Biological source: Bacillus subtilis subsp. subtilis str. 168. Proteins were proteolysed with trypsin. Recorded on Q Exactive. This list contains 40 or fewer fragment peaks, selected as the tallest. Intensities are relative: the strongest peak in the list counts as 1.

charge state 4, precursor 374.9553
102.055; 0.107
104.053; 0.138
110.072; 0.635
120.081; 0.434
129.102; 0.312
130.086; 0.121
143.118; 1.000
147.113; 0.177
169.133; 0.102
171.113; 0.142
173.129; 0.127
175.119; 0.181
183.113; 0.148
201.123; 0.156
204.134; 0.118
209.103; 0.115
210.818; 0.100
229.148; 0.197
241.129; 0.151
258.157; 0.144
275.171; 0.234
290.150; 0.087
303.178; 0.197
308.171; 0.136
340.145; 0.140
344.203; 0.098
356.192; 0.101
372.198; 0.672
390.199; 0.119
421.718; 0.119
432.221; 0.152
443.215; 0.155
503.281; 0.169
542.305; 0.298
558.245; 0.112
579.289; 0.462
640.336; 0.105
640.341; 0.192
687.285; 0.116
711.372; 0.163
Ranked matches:
1. TRNIGIMAHIDAGK | firm
Calculated monoisotopic mass: 1495.7929 Da | Mass error: -0.6 ppm | Share of listed intensity explained: 64% | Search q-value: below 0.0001 | Taxon: Bacillus subtilis | Precursor neutral mass: 1495.792 Da
Peak identities: y1 = 147.113; y2 = 204.134; y3 = 275.171; y4 = 390.199; y5 = 503.281; y6 = 640.341; y7 = 711.372; y7^2 = 356.192; y8^2 = 421.718; b2 = 258.157; b3 = 372.198; b5 = 542.305; y1-18 = 129.102; y1-17 = 130.086; b2-17 = 241.129; a3 = 344.203; IG-28 internal = 143.118; IG internal = 171.113; AH internal = 209.103; MAH internal = 340.145; Imm-M = 104.053; Imm-H = 110.072